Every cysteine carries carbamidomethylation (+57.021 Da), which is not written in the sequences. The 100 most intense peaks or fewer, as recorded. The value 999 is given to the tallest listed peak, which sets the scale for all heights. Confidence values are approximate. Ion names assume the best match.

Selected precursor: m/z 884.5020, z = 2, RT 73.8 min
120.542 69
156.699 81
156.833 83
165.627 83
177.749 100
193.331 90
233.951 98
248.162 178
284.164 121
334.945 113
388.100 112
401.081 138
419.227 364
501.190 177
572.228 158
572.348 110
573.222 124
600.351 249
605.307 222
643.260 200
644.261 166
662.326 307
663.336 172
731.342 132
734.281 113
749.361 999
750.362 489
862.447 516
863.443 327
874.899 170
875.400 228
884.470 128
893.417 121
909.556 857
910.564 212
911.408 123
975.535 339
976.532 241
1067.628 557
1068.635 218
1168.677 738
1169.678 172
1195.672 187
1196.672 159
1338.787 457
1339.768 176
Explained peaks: 600.351 y6, 909.556 y9, 1067.628 y11, 1338.787 y14, 1168.677 b12, 284.164 b3-H2O, 910.564 y9 isotope, 1068.635 y11 isotope, 1169.678 b12 isotope
Best candidate: TSLQGLTGTPLVAGSPIR
Confidence in the match: 60%
Lower-ranked matches: anything else (40%)
Neutral mass: 1766.989 Da

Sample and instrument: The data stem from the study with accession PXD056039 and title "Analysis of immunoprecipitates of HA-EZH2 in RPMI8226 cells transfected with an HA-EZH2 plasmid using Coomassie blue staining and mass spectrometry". Sample organism: Homo sapiens. Sample conditions: strain: RPMI8226; material: myeloma cell line immunoprecipitate; genotype: transfected with HA-EZH2 plasmid; treatment: anti-HA immunoprecipitation (bait HA-EZH2); extract: anti-HA immunoprecipitate, SDS-PAGE gel band, trypsin digest. Digestion enzyme: trypsin. Fragmentation by HCD; spectra measured on LTQ Orbitrap.